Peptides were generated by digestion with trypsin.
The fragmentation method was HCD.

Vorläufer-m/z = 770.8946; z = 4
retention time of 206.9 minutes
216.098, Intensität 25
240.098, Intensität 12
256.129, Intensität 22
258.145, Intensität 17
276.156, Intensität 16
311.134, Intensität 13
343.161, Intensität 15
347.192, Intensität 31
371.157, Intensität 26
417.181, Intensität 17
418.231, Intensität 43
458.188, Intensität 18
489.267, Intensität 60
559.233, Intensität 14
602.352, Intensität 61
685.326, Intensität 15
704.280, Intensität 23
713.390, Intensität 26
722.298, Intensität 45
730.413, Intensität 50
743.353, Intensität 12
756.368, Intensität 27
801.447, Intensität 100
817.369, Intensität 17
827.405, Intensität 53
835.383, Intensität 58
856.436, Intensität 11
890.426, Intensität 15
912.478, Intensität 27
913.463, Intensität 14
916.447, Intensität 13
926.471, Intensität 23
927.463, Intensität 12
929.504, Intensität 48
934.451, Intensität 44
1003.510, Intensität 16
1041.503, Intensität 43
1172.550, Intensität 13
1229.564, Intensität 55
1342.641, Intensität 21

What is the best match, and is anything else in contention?
SPASDTYIVFGEAKIEDLSQQAQLAAAEK 99%

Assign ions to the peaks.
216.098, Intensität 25 internal SQ
240.098, Intensität 12 ?
256.129, Intensität 22 b3
258.145, Intensität 17 y2-H2O
276.156, Intensität 16 y2
311.134, Intensität 13 ?
343.161, Intensität 15 b4
347.192, Intensität 31 y3
371.157, Intensität 26 internal PASD
417.181, Intensität 17 ?
418.231, Intensität 43 y4
458.188, Intensität 18 b5
489.267, Intensität 60 y5
559.233, Intensität 14 b6
602.352, Intensität 61 y6
685.326, Intensität 15 ?
704.280, Intensität 23 ?
713.390, Intensität 26 ?
722.298, Intensität 45 b7
730.413, Intensität 50 y7
743.353, Intensität 12 ?
756.368, Intensität 27 ?
801.447, Intensität 100 y8
817.369, Intensität 17 b8-H2O
827.405, Intensität 53 ?
835.383, Intensität 58 b8
856.436, Intensität 11 ?
890.426, Intensität 15 ?
912.478, Intensität 27 y9-NH3
913.463, Intensität 14 y25^3
916.447, Intensität 13 b9-H2O
926.471, Intensität 23 ?
927.463, Intensität 12 ?
929.504, Intensität 48 y9
934.451, Intensität 44 b9
1003.510, Intensität 16 ?
1041.503, Intensität 43 ?
1172.550, Intensität 13 ?
1229.564, Intensität 55 ?
1342.641, Intensität 21 ?

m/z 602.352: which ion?
The peak at m/z 602.352 belongs to y6, i.e. the last 6 residues (LAAAEK), charge 1+.